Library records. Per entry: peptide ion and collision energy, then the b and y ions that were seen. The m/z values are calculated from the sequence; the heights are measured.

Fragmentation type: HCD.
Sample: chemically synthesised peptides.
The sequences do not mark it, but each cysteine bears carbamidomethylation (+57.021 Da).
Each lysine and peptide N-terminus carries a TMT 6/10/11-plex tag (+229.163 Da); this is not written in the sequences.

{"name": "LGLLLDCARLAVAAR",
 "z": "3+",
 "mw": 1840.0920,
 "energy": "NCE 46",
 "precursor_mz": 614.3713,
 "peaks": [[1241.724, 1, "b9+"], [1014.586, 4, "b7+"], [987.552, 2, "y9+"], [854.555, 26, "b6+"], [833.997, 2, "b14++"], [798.479, 3, "b13++"], [762.960, 7, "b12++"], [749.930, 8, "y14++"], [739.528, 9, "b5+"], [721.419, 2, "y13++"], [713.426, 15, "b11++"], [677.908, 8, "b10++"], [664.877, 3, "y12++"], [626.444, 63, "b4+"], [621.366, 15, "b9++"], [608.335, 2, "y11++"], [600.383, 37, "y6+"], [551.793, 3, "y10++"], [513.360, 91, "b3+"], [494.279, 48, "y9++"], [487.299, 35, "y5+"], [416.262, 15, "y4+"], [414.264, 5, "y8++"], [400.276, 52, "b2+"], [378.746, 2, "y7++"], [343.254, 24, "b1+"], [317.193, 16, "y3+"], [246.156, 12, "y2+"], [244.153, 5, "y5++"], [175.119, 100, "y1+"]]}

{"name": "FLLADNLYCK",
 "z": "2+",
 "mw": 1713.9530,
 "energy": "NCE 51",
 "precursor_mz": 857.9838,
 "peaks": [[903.514, 2, "b6+"], [789.471, 13, "b5+"], [699.370, 3, "y3+"], [674.444, 5, "b4+"], [603.407, 15, "b3+"], [536.306, 8, "y2+"], [490.323, 44, "b2+"], [377.239, 100, "b1+"], [376.276, 9, "y1+"]]}

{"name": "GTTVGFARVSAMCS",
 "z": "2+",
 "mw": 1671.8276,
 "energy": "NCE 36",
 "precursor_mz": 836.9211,
 "peaks": [[1386.650, 18, "y13+"], [1285.603, 29, "y12+"], [1184.555, 26, "y11+"], [1085.487, 62, "y10+"], [1028.465, 13, "y9+"], [881.397, 9, "y8+"], [863.482, 50, "b7+"], [792.445, 85, "b6+"], [784.400, 63, "b13++"], [704.384, 47, "b12++"], [645.377, 81, "b5+"], [638.864, 43, "b11++"], [603.346, 20, "b10++"], [588.355, 90, "b4+"], [559.830, 7, "b9++"], [555.190, 7, "y5+"], [510.295, 86, "b8++"], [489.287, 82, "b3+"], [397.121, 19, "y3+"], [388.239, 61, "b2+"], [287.192, 59, "b1+"], [266.081, 100, "y2+"]]}

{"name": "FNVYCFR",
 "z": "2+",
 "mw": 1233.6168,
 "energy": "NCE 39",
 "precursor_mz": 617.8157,
 "peaks": [[913.444, 23, "b5+"], [858.393, 29, "y6+"], [753.413, 52, "b4+"], [744.350, 14, "y5+"], [645.281, 18, "y4+"], [590.350, 100, "b3+"], [491.282, 75, "b2+"], [482.218, 10, "y3+"], [377.239, 29, "b1+"], [322.187, 18, "y2+"], [175.119, 73, "y1+"]]}